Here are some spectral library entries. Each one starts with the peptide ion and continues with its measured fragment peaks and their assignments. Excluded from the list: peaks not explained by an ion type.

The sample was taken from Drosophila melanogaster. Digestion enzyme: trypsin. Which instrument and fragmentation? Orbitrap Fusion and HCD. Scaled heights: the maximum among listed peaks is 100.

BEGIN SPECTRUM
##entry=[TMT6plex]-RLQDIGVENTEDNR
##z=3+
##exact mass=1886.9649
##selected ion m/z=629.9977
m/z        rel. int.  Ion
158.093    5          y1-17
175.120    18         y1
193.640    7          b1^2
216.099    3          internal NT
230.171    9          tag ion
244.093    4          internal QD
272.136    23         y2-17
289.162    95         y2
305.698    3          b3-17^2
314.211    7          b3^2
363.212    3          b4-17^2
371.725    100        b4^2
386.272    4          b1
387.164    3          y3-17
404.190    10         y3
428.268    6          b5^2
456.779    28         b6^2
482.331    7          b2-17
499.358    4          b2
506.314    12         b7^2
533.234    6          y4
570.836    18         b8^2
610.391    4          b3-17
623.996    3          prec-18^3
624.326    7          prec-17^3
627.418    2          b3
627.858    12         b9^2
634.282    8          y5
669.376    3          b10-18^2
678.381    2          b10^2
725.419    20         b4-17
731.299    4          y6-17
742.445    13         b4
748.326    13         y6
800.417    9          b12^2
859.359    3          y7-18
877.370    11         y7
895.526    7          b6-17
912.552    7          b6
1033.462   6          y9
1146.548   4          y10
END SPECTRUM
Reliability: very strong, 99%

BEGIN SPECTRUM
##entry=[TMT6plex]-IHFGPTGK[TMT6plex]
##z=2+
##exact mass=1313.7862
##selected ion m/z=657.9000
m/z        rel. int.  Ion
230.170    100        tag ion
257.140    14         internal HF-28
285.135    17         internal HF
315.259    46         a1
316.202    2          y4^2
342.156    3          internal HFG
343.254    61         b1
376.276    10         y1
433.297    19         y2
452.319    16         a2
477.772    2          y7-18^2
480.313    56         b2
486.777    12         y7^2
534.345    6          y3
599.387    13         a3
613.388    1          y4-18
627.383    23         b3
631.398    39         y4
648.896    2          prec-18^2
670.409    3          y5-18
684.404    13         b4
688.420    98         y5
817.478    2          y6-18
835.489    57         y6
939.527    1          b7
954.538    2          y7-18
972.548    31         y7
END SPECTRUM
Reliability: very strong, 99%

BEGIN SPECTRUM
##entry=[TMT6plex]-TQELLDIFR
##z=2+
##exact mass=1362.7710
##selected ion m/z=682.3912
m/z        rel. int.  Ion
120.081    16         imm. F
158.092    10         y1-17
175.119    53         y1
201.123    3          internal LD-28
229.118    6          internal LD
230.170    39         tag ion
233.165    5          internal IF-28
258.108    3          internal QE
261.160    4          internal IF
303.223    10         a1
305.161    25         y2-17
322.187    10         y2
331.218    18         b1
342.202    6          internal LLD
371.192    3          internal QEL
418.245    5          y3-17
431.282    4          a2
435.271    100        y3
459.277    14         b2
533.272    5          y4-17
550.299    8          y4
560.325    10         a3
588.320    47         b3
663.383    6          y5
673.389    5          prec-18^2
673.412    3          a4
701.404    36         b4
776.468    15         y6
786.495    2          a5
814.489    13         b5
905.511    7          y7
911.505    3          b6-18
929.515    99         b6
1014.605   2          a7
1016.543   4          y8-17
1033.569   9          y8
1042.600   10         b7
END SPECTRUM
Reliability: very strong, 99%

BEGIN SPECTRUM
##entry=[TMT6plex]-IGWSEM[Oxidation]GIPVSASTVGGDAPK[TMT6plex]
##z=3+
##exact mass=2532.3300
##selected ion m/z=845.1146
m/z        rel. int.  Ion
159.076    4          internal SA
169.133    26         internal PV-28
197.128    15         internal PV
230.170    68         tag ion
266.149    15         internal PVS-18
284.160    17         internal PVS
315.258    11         a1
329.144    4          internal VGGD
343.253    15         b1
355.196    8          internal PVSA
376.275    43         y1
400.274    5          b2
473.327    100        y2
544.364    59         y3
558.360    4          a3
586.353    13         b3
659.390    8          y4
673.385    11         b4
716.412    20         y5
755.423    4          y6-18
773.433    70         y6
802.428    23         b5
872.502    14         y7
885.465    5          b6-64
942.486    33         b7-64
949.461    14         b6
973.549    5          y8
1006.484   59         b7
1055.570   30         b8-64
1060.580   6          y9
1091.573   28         a8
1119.568   79         b8
1218.650   4          y11
1315.685   5          b10
1414.768   4          y13
END SPECTRUM
Reliability: very strong, 99%